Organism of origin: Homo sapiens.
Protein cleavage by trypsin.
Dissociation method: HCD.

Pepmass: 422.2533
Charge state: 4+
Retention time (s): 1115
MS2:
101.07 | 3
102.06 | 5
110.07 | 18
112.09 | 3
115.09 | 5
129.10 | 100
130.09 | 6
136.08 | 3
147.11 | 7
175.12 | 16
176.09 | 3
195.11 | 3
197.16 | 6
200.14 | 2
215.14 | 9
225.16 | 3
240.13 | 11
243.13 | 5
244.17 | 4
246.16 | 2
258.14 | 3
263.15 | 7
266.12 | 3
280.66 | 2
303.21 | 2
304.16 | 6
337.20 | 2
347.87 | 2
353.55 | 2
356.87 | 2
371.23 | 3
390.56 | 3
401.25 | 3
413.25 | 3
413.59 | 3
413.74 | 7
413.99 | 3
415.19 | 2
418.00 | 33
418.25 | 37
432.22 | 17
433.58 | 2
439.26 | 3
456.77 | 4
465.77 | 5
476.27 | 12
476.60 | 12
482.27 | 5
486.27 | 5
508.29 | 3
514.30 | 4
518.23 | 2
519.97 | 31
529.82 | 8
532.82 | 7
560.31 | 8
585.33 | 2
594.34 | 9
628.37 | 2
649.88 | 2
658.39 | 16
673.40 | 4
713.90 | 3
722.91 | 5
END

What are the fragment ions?
* 175.12 = y1+ +R
* 304.16 = y2+ +E
* 432.22 = y3+ +Q
* 560.31 = y4+ +K
* 280.66 = y4++
* 673.40 = y5+ +L
* 337.20 = y5++
* 401.25 = y6++ +K
* 465.77 = y7++ +E
* 529.82 = y8++ +K
* 353.55 = y8+++
* 594.34 = y9++ +E
* 658.39 = y10++ +K
* 439.26 = y10+++
* 722.91 = y11++ +E
* 482.27 = y11+++
* 519.97 = y12+++ +L
* 371.23 = b3+ +KLE
* 628.37 = b5+ +KE
* 415.19 = y3-NH3+
* 456.77 = y7-H2O++
* 585.33 = y9-H2O++
* 649.88 = y10-NH3++
* 713.90 = y11-H2O++
* 225.16 = b2-NH3+
* 418.00 = p-NH3++++
* 101.07 = immonium Q
* 102.06 = immonium E
* 112.09 = immonium R-NH3
* 418.25 = p-NH3++++ isotope

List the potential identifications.
KLEKEKEKLKQER (0.99)

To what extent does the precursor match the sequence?
A theoretical m/z of 422.2532 puts the error at +0.3 ppm.

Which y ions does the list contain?
y1, y2, y3, y4, y5, y6, y7, y8, y9, y10, y11 and y12.

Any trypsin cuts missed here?
Count: 5. Location: after K1, K4, K6, K8 and K10.

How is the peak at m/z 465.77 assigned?
The m/z 465.77 peak is y7++, meaning the last 7 residues (EKLKQER), charge 2+.